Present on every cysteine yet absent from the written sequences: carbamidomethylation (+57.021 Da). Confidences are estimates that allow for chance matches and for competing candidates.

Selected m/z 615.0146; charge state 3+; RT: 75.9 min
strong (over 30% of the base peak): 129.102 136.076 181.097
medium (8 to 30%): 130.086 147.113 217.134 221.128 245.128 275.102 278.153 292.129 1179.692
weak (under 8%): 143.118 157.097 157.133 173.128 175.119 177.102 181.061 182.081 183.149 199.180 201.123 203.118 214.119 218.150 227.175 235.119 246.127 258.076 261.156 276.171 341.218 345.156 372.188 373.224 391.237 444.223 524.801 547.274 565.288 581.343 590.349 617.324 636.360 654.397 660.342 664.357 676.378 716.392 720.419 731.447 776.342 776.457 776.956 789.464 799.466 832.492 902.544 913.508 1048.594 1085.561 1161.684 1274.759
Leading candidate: YQPFKPLHTGGIIIMK
Certainty: confident
Precursor mass error: -0.3 ppm
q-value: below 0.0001
Protein: 26S proteasome non-ATPase regulatory subunit 1 (psmd1, A0A8C4GRV3)
Peak assignments:
y1-H2O: 129.102
y1-NH3: 130.086
imm Y: 136.076
y1: 147.113
internal-II-CO: 199.180
internal-PF-CO: 217.134
internal-II: 227.175
internal-PF: 245.128
b2-NH3: 275.102
internal-FK: 276.171
y2: 278.153
b2: 292.129
internal-GGII: 341.218
y3-H2O: 373.224
y3: 391.237
y11-H2O++: 581.343
y11++: 590.349
y12++: 654.397
internal-PFKPLH: 720.419
y7: 731.447
y14++: 776.457
y14++ iso1: 776.956
y8: 832.492
y11-H2O: 1161.684
y11: 1179.692

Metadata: This sample is of Dicentrarchus labrax origin. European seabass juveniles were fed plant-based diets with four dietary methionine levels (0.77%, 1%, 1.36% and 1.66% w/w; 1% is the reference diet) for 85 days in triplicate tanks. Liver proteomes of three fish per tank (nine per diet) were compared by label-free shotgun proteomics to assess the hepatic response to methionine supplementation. Recorded for this sample: material: liver; time: 85 days of feeding. Proteins were digested with trypsin. Instrument of acquisition: Q Exactive.